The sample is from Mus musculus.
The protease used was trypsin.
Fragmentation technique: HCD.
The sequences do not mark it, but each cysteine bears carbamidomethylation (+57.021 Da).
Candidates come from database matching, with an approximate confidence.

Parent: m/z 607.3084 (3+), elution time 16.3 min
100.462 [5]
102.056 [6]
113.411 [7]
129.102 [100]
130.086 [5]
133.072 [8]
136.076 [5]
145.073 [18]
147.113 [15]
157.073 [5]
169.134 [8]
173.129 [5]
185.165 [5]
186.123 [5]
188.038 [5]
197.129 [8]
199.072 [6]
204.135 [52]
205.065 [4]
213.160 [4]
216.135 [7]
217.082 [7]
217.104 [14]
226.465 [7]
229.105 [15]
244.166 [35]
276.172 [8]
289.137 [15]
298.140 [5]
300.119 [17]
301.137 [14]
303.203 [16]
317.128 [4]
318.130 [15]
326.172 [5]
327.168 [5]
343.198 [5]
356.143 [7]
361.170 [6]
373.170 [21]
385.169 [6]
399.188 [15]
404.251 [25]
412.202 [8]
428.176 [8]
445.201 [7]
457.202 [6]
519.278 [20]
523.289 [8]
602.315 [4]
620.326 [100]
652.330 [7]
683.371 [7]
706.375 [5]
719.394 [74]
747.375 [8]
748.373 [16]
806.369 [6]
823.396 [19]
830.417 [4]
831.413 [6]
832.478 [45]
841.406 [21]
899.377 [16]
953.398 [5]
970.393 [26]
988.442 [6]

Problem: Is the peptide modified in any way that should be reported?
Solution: Yep: oxidation on M9.

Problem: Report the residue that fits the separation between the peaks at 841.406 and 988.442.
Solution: They sit 147.036 apart, and that matches methionine (M) with oxidation (residue mass 147.035).

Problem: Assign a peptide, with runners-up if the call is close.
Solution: ESKPVENGM[Oxidation]LVTDTVGK - high

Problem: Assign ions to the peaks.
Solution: 620.326 = y6, 129.102 = y1-H2O, 719.394 = y7, 204.135 = y2, 832.478 = y8, 404.251 = y4, 373.170 = internal-DTVG, 841.406 = b8, 519.278 = y5, 823.396 = b8-H2O, 300.119 = internal-TDT-H2O, 303.203 = y3, 318.130 = internal-TDT, 147.113 = y1, 169.134 = internal-PV-CO, 523.289 = b5-H2O, 412.202 = b8-H2O++, 197.129 = internal-PV, 217.082 = b2, 216.135 = internal-SK, 652.330 = b6-H2O, 199.072 = b2-H2O, 102.056 = a1, 988.442 = b9, 185.165 = internal-LV-CO, 186.123 = y2-H2O, 327.168 = b3-H2O, 130.086 = y1-NH3, 326.172 = internal-PVE, 602.315 = y6-H2O, 213.160 = internal-LV, 205.065 = internal-GM[Oxidation]

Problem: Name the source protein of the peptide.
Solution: Multidrug resistance-associated protein 1 (Abcc1, O35379), residues 889 to 905.

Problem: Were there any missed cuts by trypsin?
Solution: No missed cleavages.

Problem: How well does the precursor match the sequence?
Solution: The theoretical m/z is 607.3084, which gives an error of 0.0 ppm.

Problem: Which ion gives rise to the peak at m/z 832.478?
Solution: m/z 832.478, ion y8, the last 8 residues (LVTDTVGK), charge 1+.